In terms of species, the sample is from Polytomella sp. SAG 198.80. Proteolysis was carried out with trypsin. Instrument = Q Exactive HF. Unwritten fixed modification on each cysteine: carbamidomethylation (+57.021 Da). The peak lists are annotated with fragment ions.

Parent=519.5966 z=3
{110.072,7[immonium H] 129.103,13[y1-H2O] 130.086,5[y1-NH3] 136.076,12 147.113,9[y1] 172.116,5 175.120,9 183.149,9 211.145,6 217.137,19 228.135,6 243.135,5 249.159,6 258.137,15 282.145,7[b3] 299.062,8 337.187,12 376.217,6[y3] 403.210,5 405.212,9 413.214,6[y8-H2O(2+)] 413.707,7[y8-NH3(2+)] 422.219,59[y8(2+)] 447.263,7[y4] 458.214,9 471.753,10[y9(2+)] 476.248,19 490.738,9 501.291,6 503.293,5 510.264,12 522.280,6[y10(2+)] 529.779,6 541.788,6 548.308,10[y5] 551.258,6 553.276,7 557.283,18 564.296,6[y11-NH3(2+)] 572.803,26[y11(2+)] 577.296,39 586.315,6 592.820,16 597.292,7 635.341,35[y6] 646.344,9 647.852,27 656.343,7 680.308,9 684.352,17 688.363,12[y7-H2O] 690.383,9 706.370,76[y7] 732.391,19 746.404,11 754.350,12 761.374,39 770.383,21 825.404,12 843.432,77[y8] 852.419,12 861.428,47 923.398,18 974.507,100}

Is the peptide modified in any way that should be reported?
Reportable modification: yes; cyclisation to pyroglutamate on the N-terminus.

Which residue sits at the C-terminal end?
Lysine, symbol K.

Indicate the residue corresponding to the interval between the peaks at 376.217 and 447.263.
A residue mass of 71.037, that of alanine (A), matches the observed gap of 71.046.

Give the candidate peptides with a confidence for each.
[Gln->pyro-Glu]-QGLMTTVHASTATQK (0.99)

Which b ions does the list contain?
b3.

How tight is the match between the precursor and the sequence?
The theoretical m/z is 519.5961, which gives an error of +1.0 ppm.

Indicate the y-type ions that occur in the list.
y1, y3, y4, y5, y6, y7, y8, y9, y10 and y11.